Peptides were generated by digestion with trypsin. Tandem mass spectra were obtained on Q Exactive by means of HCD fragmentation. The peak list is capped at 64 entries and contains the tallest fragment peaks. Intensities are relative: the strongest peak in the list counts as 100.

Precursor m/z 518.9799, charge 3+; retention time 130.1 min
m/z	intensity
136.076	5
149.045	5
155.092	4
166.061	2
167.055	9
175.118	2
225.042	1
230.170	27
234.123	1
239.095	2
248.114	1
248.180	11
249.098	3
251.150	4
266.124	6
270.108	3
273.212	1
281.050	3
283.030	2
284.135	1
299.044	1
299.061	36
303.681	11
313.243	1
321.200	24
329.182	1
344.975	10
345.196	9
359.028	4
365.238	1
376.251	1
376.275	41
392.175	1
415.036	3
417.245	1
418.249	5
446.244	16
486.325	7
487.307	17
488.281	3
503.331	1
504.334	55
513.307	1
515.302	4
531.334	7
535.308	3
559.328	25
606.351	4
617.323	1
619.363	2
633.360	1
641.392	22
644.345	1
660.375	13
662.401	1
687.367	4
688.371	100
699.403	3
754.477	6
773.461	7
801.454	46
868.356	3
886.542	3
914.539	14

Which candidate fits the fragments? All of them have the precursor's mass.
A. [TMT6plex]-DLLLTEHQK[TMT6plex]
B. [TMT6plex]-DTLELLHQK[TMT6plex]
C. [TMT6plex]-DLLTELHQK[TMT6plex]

[TMT6plex]-DTLELLHQK[TMT6plex], candidate B. Tally of matched b and y ions: 6 for A, 11 for B and 8 for C.

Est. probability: 0.99
Peaks accounted for: cleaved tag at 230.170, int LH at 251.150, int HQ at 266.124, y3++ at 321.200, b1 at 345.196, y1 at 376.275, a2 at 418.249, b2 at 446.244, y2-H2O at 486.325, y2-NH3 at 487.307, y2 at 504.334, prec-NH3+++ at 513.307, a3 at 531.334, b3 at 559.328, y3 at 641.392, a4 at 660.375, b4 at 688.371, y4 at 754.477, a5 at 773.461, b5 at 801.454, a6 at 886.542, b6 at 914.539